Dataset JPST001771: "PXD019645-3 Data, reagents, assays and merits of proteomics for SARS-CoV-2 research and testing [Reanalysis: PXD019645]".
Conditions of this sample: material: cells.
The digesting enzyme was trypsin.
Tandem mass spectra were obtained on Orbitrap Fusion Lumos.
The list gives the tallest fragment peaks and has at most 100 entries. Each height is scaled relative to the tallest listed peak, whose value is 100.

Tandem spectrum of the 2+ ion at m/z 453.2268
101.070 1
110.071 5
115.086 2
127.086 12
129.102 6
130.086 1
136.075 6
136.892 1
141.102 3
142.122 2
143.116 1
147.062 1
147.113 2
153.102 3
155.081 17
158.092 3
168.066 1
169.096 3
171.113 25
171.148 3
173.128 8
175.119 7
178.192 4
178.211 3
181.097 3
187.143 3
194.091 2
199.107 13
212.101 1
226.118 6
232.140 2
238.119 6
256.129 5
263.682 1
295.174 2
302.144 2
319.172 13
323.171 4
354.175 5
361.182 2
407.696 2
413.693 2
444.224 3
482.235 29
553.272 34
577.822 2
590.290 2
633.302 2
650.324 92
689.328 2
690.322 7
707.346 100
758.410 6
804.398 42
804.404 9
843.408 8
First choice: TPGPAYSGR
Match probability: 99%
Mods: none
Chemical formula: C39H60N12O13
Calculated monoisotopic mass: 904.4403 Da
Precursor error: -1.4 ppm
Cleavages seen: 8 of 8
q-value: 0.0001
Order taken from the database: none
Fragment annotation: internal PG-CO (127.086), immonium Y (136.075), internal PA-CO (141.102), internal PG (155.081), y1-NH3 (158.092), internal PA (169.096), a2 (171.113), y1 (175.119), b2-H2O (181.097), b2 (199.107), internal GPA (226.118), y2 (232.140), b3-H2O (238.119), b3 (256.129), y3-NH3 (302.144), y3 (319.172), internal PGPA (323.171), y7++ (354.175), parent-H2O++ (444.224), y4 (482.235), y5 (553.272), y6-NH3 (633.302), y6 (650.324), y7-NH3 (690.322), y7 (707.346), y8 (804.398)